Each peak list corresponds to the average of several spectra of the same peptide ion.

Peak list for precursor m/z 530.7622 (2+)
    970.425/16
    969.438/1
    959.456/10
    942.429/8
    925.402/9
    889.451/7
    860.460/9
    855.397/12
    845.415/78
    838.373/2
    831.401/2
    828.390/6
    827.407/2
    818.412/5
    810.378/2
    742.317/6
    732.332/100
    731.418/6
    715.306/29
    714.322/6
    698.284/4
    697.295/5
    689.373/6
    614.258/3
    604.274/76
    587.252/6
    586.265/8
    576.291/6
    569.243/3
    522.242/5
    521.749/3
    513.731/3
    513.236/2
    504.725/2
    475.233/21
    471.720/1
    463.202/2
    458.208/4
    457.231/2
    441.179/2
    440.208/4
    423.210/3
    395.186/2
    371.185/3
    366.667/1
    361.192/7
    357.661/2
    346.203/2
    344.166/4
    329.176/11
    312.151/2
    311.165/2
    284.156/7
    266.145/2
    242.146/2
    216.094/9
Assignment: TNLQENWR
Match confidence: high
Backbone bonds with an ion: 6 of 7; Source protein: Catalase isozyme 1 (CAT1, P18122); Order taken from the database: W7-R8
Fragment assignments:
m/z 732.332: y5
m/z 845.415: y6
m/z 604.274: y4
m/z 715.306: y5-NH3
m/z 475.233: y3
m/z 329.176: b3
m/z 959.456: y7
m/z 216.094: b2
m/z 586.265: b5
m/z 942.429: y7-NH3
m/z 361.192: y2
m/z 714.322: y5-H2O
m/z 828.390: y6-NH3
m/z 587.252: y4-NH3
m/z 522.242: p-NH3^2+
m/z 458.208: y3-NH3
m/z 440.208: b4-NH3
m/z 344.166: y2-NH3
m/z 521.749: p-H2O^2+
m/z 423.210: y6^2+
m/z 569.243: b5-NH3
m/z 371.185: internal LQE
m/z 311.165: b3-H2O
m/z 312.151: b3-NH3
m/z 242.146: internal LQ
m/z 827.407: y6-H2O
m/z 357.661: y5-H2O^2+
m/z 457.231: b4
m/z 366.667: y5^2+
m/z 471.720: y7-NH3^2+

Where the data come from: The sample analysed here came from Zea mays. The fragments were produced by CID.